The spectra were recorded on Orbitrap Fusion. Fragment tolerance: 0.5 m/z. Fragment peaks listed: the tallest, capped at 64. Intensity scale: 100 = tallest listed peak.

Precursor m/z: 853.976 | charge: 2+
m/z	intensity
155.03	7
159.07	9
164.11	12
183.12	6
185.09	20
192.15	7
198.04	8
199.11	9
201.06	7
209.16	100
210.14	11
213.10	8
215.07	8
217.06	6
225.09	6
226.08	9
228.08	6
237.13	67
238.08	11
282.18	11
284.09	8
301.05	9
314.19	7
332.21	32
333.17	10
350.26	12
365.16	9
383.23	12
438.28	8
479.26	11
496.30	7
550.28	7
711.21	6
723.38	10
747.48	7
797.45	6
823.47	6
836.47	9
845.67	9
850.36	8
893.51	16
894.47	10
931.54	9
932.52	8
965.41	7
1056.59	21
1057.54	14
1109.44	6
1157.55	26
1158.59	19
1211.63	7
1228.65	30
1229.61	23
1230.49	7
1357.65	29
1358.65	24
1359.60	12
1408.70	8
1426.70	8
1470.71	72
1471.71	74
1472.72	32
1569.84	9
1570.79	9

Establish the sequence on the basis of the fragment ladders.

The neutral mass of the precursor (m/z 853.976, 2+) is 1705.937 Da.

y series, C-terminal residue first, counted from water plus a proton (19.018):
y ion 185.09: +166.07 = an unresolved gap
y ion 282.18: +97.09 = P
y ion 383.23: +101.05 = T
y ion 496.30: +113.07 = L/I
y ion 723.38: +227.08 = possibly A + R, or K/Q + V, or L/I + N (order not shown)
y ion 836.47: +113.09 = L/I
y ion 893.51: +57.04 = G
y ion 1056.59: +163.08 = Y
y ion 1157.55: +100.96 = T
y ion 1228.65: +71.10 = A
y ion 1357.65: +129.00 = E
y ion 1470.71: +113.06 = L/I
y ion 1569.84: +99.13 = V
Step from the final y ion to the whole peptide (MH+): 137.10 = H

b series, read from the N-terminus, beginning at a proton (1.007):
b2 237.13: +236.12 = possibly H + V (order not shown)
b3 350.26: +113.13 = L/I
b4 479.26: +129.00 = E
b5 550.28: +71.02 = A

Result: HVLEATYGL{227.08}LTP{166.07}, incomplete where a mass is shown. L is written for L/I.

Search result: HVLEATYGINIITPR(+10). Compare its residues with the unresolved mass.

227.08: NI, 227.127 by calculation
166.07: R(+10), 166.109 by calculation
The peptide's calculated mass is 1705.939 Da.

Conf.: 0.99
Matched peaks: 209.16 -> a2, 1471.71 -> y13 isotope, 1470.71 -> y13, 237.13 -> b2, 332.21 -> b3-H2O, 1228.65 -> y11, 1357.65 -> y12, 1157.55 -> y10, 1358.65 -> y12 isotope, 1229.61 -> y11 isotope, 1056.59 -> y9, 185.09 -> y1, 1158.59 -> y10 isotope, 893.51 -> y8, 1057.54 -> y9 isotope, 350.26 -> b3, 383.23 -> y3, 479.26 -> b4, 282.18 -> y2, 723.38 -> y6, 894.47 -> y8 isotope, 836.47 -> y7, 1570.79 -> y14 isotope, 1569.84 -> y14, 365.16 -> y3-H2O, 1408.70 -> b13-NH3, 438.28 -> y8-H2O^2+, 550.28 -> b5, 496.30 -> y4, 797.45 -> b7-NH3